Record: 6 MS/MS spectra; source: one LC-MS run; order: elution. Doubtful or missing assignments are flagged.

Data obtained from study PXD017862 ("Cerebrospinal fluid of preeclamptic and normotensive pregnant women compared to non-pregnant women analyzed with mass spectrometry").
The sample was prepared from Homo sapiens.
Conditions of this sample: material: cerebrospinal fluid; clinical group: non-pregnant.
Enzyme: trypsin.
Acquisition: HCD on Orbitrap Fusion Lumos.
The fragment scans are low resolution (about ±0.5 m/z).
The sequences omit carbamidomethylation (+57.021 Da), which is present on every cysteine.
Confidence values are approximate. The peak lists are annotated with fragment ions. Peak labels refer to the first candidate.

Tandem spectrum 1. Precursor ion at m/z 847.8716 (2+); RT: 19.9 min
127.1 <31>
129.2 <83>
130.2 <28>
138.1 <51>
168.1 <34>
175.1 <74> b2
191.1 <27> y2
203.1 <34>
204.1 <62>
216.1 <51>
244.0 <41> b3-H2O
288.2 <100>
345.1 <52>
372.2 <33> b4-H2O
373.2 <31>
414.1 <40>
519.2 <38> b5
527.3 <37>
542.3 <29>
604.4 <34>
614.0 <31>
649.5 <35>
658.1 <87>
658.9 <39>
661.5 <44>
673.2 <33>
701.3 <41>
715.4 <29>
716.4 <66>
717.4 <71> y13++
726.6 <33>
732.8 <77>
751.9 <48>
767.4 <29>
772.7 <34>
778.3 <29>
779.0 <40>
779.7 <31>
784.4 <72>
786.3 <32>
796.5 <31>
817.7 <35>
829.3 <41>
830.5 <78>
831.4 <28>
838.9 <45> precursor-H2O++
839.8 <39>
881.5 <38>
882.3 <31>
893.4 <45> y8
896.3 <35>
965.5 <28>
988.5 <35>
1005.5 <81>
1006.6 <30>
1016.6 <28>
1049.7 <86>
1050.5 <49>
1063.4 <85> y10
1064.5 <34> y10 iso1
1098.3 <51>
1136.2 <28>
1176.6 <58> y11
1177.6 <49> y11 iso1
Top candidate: SSSQELGLKDQEDSDG (90%)
Modified residues: none
Elemental formula: C66H107N19O33
Residues whose order the peaks leave open: Q4-E5, G7-L8, K9-S14, D15-G16

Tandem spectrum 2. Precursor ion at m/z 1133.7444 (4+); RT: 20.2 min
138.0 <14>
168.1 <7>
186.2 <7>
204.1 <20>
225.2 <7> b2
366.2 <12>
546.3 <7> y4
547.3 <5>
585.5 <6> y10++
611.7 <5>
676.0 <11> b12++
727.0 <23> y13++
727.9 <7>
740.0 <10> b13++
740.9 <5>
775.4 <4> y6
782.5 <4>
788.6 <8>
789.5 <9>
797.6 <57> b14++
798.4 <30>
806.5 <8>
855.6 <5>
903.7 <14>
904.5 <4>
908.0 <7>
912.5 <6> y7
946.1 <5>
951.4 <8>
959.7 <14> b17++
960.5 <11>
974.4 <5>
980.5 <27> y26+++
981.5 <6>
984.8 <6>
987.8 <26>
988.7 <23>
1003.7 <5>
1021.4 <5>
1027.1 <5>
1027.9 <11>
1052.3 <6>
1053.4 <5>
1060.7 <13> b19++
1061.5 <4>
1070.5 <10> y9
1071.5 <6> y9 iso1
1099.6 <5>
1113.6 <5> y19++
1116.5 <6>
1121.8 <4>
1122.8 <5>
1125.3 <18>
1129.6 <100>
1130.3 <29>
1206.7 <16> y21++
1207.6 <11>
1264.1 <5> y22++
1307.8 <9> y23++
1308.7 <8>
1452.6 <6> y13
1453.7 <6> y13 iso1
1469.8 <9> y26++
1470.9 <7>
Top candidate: HSQGLRDQGNQEQDPNISN[+0.9840]GEEEEEKEPGEVGTHNDNQER selected as M+1 (75%)

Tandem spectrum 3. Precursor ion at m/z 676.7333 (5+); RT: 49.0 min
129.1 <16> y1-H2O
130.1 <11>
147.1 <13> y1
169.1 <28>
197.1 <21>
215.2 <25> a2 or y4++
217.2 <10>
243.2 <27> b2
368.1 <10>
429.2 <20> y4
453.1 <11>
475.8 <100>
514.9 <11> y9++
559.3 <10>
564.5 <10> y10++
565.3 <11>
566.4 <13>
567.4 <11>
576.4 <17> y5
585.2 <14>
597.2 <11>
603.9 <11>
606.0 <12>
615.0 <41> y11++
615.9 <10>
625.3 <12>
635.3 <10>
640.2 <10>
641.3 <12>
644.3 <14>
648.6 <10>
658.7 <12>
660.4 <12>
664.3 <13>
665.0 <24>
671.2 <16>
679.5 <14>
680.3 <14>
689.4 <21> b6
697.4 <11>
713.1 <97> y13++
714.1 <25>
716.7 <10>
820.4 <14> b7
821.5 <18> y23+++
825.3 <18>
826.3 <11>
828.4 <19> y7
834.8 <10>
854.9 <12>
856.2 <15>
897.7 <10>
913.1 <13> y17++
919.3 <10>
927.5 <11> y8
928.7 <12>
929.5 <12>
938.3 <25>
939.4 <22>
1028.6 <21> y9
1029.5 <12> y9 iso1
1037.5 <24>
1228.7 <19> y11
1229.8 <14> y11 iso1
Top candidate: LESEETMVLEAHDAQ[+0.9840]GDVPVTVTVHDFPGKK (80%); or LESEETMVLEAHDAQGDVPVTVTVHDFPGKK selected as M+1 (5%)
A deamidated peptide is hard to tell from a heavier isotope of the unmodified one.

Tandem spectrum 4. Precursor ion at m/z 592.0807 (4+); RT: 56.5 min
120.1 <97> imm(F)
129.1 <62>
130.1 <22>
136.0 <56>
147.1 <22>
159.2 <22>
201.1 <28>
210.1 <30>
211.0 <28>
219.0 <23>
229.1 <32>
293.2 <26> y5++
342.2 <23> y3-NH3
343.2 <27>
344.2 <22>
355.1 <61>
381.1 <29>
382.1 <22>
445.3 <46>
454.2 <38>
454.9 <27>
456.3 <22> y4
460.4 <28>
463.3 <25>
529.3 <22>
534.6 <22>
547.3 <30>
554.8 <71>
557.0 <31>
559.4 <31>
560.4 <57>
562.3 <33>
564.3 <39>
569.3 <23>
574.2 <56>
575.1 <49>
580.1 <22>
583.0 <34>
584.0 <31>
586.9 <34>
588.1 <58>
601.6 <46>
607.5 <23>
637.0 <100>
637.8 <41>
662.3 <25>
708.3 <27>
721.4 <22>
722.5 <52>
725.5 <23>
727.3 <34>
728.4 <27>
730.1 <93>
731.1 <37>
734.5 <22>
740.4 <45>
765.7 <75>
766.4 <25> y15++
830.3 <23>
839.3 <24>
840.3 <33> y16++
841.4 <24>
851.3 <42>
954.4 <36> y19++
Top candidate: KISEGNGFGSLAALVVHVEPALR selected as M+1 (50%); or KISEGN[+0.9840]GFGSLAALVVHVEPALR (45%)
A deamidated peptide is hard to tell from a heavier isotope of the unmodified one.

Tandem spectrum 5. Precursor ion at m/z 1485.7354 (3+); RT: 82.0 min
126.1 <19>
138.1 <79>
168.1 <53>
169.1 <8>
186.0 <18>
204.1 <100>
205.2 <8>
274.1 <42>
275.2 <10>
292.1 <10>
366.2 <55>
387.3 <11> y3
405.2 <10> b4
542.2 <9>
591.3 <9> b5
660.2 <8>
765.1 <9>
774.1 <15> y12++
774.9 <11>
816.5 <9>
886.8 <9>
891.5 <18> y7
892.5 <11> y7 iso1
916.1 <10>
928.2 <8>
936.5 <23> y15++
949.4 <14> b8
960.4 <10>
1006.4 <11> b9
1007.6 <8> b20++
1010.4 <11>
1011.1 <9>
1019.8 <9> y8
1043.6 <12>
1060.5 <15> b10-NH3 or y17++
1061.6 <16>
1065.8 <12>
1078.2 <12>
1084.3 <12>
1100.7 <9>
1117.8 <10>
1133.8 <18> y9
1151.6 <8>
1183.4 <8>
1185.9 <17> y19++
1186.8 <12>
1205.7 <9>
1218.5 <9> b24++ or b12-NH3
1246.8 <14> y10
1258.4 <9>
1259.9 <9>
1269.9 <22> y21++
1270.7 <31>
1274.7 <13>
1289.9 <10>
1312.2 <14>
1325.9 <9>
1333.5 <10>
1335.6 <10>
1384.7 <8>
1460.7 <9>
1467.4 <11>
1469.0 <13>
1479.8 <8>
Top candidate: AGFEWNEDGAGTTPSPGLQ[+0.9840]PAHLTFPLDYHLNQPFIFVLR selected as M+1 (85%)
Modified residues: deamidation on Q19
Elemental formula: C208H297N51O59
Residues whose order the peaks leave open: A1-E4, N6-D8, A10-Q19, H22-F25, P26-D28, Y29-H30, P34-F37, V38-R40

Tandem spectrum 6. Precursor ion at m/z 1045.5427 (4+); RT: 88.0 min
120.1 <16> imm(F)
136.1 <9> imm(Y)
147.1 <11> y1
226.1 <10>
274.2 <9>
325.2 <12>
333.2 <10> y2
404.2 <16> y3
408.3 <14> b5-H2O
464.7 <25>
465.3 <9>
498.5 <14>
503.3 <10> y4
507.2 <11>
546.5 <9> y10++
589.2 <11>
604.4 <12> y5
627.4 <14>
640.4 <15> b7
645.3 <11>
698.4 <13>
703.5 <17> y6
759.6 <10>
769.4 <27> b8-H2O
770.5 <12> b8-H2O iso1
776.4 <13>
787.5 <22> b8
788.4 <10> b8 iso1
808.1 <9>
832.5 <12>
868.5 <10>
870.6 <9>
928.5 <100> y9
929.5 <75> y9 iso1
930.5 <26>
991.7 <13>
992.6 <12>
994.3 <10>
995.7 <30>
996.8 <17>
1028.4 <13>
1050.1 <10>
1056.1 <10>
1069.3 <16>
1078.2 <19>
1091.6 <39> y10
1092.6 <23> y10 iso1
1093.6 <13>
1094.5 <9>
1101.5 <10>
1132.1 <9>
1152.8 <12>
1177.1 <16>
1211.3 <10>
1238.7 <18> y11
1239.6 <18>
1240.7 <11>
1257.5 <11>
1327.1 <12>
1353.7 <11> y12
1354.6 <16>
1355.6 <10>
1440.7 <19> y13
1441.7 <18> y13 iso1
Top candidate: AAPSVTLFPPSSEELQANKATLVCLISDFYPGAVTVAWK selected as M+1 (60%); or AAPSVTLFPPSSEELQ[+0.9840]ANKATLVCLISDFYPGAVTVAWK (15%); or AAPSVTLFPPSSEELQAN[+0.9840]KATLVCLISDFYPGAVTVAWK (10%)